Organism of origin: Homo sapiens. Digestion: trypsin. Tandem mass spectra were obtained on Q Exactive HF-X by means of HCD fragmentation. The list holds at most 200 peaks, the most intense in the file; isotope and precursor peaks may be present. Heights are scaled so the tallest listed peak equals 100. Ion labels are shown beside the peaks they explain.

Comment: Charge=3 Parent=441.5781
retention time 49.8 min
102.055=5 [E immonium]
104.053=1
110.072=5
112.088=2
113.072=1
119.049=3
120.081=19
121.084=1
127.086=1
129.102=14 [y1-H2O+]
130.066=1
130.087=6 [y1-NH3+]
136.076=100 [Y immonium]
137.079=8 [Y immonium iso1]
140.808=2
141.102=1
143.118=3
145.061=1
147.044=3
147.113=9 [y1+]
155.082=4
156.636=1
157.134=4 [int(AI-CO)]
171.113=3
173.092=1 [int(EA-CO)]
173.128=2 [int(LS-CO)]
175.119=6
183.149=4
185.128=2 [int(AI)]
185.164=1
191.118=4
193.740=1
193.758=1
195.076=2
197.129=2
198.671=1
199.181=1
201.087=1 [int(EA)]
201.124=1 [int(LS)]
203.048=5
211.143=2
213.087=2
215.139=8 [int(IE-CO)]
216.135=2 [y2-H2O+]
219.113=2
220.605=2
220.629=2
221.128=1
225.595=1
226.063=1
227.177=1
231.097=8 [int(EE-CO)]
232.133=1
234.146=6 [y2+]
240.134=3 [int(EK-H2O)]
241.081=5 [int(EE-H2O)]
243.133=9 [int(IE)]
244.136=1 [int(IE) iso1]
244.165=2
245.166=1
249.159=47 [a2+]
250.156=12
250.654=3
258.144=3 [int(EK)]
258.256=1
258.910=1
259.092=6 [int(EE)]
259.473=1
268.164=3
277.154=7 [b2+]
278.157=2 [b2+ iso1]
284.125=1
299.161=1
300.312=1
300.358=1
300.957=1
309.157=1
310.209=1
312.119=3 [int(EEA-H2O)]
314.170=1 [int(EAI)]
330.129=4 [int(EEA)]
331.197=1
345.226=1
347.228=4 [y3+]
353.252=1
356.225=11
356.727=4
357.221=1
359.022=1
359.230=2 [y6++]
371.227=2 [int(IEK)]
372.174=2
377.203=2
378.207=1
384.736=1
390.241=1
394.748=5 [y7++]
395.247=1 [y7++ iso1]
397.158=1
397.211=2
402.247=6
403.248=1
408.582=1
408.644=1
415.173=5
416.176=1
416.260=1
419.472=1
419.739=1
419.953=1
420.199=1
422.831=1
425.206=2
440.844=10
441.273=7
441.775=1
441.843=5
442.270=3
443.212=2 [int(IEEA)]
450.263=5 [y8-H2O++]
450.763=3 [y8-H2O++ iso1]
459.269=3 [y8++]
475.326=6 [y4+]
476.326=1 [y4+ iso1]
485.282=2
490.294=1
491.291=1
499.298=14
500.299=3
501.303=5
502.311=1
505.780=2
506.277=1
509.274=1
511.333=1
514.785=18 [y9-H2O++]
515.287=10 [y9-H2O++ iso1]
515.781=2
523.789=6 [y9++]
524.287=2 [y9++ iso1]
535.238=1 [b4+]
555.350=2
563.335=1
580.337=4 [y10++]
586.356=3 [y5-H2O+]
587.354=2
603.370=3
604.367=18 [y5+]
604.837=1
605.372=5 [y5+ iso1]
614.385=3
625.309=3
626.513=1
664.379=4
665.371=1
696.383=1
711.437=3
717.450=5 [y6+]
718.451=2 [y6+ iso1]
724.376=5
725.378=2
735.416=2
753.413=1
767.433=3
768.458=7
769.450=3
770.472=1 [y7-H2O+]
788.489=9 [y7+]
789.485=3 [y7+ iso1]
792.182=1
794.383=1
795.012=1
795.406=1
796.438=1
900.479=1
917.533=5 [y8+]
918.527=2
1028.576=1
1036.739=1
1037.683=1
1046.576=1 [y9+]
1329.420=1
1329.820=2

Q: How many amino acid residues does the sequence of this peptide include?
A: It contains 11 residues.

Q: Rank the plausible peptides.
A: YIEEAIEKLSK, 0.99

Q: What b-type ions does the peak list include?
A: b2 and b4.

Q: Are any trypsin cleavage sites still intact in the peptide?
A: Cleavage did not occur after K8; the total is 1.